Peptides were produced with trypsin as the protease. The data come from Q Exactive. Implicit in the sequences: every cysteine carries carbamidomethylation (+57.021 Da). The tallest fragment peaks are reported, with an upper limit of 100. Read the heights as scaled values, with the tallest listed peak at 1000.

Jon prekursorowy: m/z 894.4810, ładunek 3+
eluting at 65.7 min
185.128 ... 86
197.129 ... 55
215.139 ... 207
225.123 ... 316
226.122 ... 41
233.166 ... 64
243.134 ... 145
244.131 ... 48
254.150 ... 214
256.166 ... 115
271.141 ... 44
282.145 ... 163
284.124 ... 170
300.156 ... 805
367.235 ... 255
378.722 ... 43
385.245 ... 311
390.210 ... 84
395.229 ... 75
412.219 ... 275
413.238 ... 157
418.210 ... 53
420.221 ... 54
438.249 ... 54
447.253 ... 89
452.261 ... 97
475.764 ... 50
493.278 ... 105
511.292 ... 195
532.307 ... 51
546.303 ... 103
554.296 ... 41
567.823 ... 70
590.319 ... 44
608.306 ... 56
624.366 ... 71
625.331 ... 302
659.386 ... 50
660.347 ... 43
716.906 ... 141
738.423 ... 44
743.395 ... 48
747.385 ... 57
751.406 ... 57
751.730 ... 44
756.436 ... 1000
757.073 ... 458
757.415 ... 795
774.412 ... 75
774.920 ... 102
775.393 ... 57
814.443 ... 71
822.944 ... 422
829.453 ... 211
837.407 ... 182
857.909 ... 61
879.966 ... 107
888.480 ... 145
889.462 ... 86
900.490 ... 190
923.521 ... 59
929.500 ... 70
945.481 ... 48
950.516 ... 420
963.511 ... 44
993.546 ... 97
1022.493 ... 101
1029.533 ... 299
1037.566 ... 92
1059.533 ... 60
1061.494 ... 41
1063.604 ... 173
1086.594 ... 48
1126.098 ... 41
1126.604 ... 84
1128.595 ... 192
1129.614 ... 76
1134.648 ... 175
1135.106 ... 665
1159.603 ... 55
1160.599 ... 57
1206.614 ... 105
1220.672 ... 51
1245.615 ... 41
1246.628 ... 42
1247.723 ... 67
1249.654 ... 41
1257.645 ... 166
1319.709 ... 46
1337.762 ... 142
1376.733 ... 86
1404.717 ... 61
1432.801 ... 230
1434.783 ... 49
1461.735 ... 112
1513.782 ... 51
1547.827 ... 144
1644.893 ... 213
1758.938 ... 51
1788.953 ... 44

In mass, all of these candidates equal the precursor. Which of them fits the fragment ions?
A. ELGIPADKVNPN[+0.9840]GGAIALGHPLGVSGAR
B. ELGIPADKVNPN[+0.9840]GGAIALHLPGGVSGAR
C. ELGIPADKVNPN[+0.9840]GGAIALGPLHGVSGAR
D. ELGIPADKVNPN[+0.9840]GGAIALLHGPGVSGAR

The answer is A.

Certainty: firm, 98%
Fragment annotation:
y4 390.210
y6 546.303
y7 659.386
y8 756.436
y8^2 378.722
y9^2 447.253
y10 950.516
y10^2 475.764
y11 1063.604
y11^2 532.307
y12 1134.648
y12^2 567.823
y13 1247.723
y13^2 624.366
y16 1432.801
y16^2 716.906
y18 1644.893
y18^2 822.944
y19 1758.938
y19^2 879.966
y20^2 929.500
y21^2 993.546
y23^2 1086.594
y24^2 1135.106
b2 243.134
b3 300.156
b4 413.238
b9 923.521
b10 1037.566
b12 1249.654
b12^2 625.331
b16 1547.827
b16^2 774.412
b19 1788.953
b20^2 963.511
y8-H2O 738.423
y9-H2O^2 438.249
y18-NH3^2 814.443
y24-H2O^2 1126.098
y24-NH3^2 1126.604
b2-H2O 225.123
b3-H2O 282.145
b4-H2O 395.229
a2 215.139
a4 385.245
parent-H2O^3 888.480
int. AI 185.128
int. DK 244.131
int. AIA 256.166
int. PAD 284.124
int. PLGV 367.235
int. PADK 412.219
int. PADKV 511.292
b16^2 13C 774.920